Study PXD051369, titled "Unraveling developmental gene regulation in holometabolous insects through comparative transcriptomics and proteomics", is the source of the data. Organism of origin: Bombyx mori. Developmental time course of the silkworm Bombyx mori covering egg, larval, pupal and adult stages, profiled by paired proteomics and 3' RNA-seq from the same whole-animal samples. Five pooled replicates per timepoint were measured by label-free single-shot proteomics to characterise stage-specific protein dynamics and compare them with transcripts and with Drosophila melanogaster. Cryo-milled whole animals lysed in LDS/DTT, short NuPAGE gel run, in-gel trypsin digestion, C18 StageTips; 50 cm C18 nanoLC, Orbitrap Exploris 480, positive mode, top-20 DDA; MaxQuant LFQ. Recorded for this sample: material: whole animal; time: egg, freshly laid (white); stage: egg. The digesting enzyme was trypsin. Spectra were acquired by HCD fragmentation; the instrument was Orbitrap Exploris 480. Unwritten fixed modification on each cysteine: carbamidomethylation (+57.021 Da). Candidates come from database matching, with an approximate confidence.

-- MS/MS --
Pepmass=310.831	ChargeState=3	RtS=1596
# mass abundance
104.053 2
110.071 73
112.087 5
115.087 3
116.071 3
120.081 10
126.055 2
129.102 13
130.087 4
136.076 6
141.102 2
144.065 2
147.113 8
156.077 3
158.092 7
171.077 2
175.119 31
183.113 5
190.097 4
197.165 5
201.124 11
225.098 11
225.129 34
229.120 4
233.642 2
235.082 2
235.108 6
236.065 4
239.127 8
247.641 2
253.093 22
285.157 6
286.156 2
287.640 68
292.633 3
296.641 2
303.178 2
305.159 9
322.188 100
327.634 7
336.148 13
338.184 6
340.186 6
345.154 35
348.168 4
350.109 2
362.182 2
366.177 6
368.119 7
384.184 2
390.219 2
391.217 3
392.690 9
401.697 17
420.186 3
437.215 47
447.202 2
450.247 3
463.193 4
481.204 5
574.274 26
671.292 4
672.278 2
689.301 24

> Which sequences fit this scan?
KLDHDFR - 99%

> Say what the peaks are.
110.07 -> immonium H | 112.09 -> immonium R-NH3 | 120.08 -> immonium F | 158.09 -> y1-NH3 | 175.12 -> y1 | 201.12 -> internal-LD-CO | 225.10 -> internal-DH-CO | 229.12 -> internal-LD | 239.13 -> b4-NH3++ | 247.64 -> b4++ | 253.09 -> internal-DH | 287.64 -> y4++ | 296.64 -> b5-NH3++ | 322.19 -> y2 | 336.15 -> y5-H2O++ | 340.19 -> b3-NH3 | 345.15 -> y5++ | 366.18 -> internal-LDH | 368.12 -> internal-DHD | 392.69 -> y6-H2O++ | 401.70 -> y6++ | 420.19 -> y3-NH3 | 437.22 -> y3 | 481.20 -> internal-LDHD | 574.27 -> y4 | 671.29 -> y5-H2O | 672.28 -> y5-NH3 | 689.30 -> y5

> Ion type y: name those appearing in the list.
y1, y2, y3, y4, y5 and y6.